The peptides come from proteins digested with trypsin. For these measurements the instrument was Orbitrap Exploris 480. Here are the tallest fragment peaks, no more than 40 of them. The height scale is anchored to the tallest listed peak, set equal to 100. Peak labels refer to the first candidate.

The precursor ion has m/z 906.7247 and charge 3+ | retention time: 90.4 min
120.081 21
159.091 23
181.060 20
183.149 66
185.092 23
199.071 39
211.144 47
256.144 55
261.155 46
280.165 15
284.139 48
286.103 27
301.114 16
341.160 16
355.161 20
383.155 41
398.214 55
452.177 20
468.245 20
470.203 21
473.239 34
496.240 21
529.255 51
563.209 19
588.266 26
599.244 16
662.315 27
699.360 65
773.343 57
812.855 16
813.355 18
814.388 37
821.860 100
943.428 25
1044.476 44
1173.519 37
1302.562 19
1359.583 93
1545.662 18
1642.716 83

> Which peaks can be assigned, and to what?
y2	261.155
y3	398.214
y4	529.255
y6	699.360
y7	814.388
y8	943.428
y9	1044.476
y11	1302.562
y14	1642.716
y14²⁺	821.860
b12	1359.583
b14	1545.662
y14-H2O²⁺	812.855
y14-NH3²⁺	813.355
b2-H2O	199.071
b3-H2O	286.103
b4-H2O	383.155
b5-H2O	496.240
internal-PL-CO	183.149
internal-SP	185.092
internal-PL	211.144
internal-PW-CO	256.144
internal-PW	284.139
internal-DGQ	301.114
internal-PWG	341.160
internal-PWGE	470.203
internal-PLFD	473.239
internal-PLFDD	588.266
internal-PWGEE	599.244
imm. F	120.081
imm. W	159.091

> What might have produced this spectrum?
* ESSPLFDDGQPWGEETEDGIMHNK (prob. 99%)

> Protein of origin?
Kinetochore protein NDC80 homolog (NDC80, O14777, Homo sapiens), residues 200 to 223.